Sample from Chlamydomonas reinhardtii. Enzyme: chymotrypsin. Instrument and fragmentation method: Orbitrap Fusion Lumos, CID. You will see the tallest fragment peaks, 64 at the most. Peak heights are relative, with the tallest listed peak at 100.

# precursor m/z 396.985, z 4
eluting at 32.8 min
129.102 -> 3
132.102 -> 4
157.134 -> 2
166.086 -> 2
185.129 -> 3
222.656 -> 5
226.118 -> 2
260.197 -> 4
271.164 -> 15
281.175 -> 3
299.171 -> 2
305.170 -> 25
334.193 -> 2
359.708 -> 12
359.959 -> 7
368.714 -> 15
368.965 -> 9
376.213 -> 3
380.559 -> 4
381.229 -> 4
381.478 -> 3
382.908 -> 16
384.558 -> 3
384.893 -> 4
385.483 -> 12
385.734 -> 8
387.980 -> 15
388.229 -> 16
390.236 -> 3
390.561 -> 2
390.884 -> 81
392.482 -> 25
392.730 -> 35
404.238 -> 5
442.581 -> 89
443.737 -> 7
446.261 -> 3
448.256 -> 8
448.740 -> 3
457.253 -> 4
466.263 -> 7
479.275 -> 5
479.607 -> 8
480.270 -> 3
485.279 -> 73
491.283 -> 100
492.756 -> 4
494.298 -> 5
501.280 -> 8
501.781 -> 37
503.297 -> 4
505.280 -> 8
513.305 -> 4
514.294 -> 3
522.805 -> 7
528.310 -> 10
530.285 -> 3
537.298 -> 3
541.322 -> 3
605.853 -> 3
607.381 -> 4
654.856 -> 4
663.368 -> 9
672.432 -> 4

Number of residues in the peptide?
13 residues long.

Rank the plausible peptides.
RLRDTRDILADKL
Estimated confidence: 0.98

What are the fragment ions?
y1 132.102
internal LA-CO 157.134
internal LA 185.129
y2 260.197
b4++ 271.164
b7+++ 305.170
b9+++ 380.559
prec-H2O++++ 392.482
prec-NH3++++ 392.730
b10+++ 404.238
b11+++ 442.581
y4 446.261
b7-NH3++ 448.740
b7++ 457.253
b12+++ 485.279
b8-NH3++ 505.280
y9-NH3++ 514.294
y9++ 522.805
b4 541.322
b10++ 605.853
b11-NH3++ 654.856
b11++ 663.368
y6 672.432

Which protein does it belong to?
hexokinase (CHLRE_02g117500v5, A8JGU7), residues 396 to 408.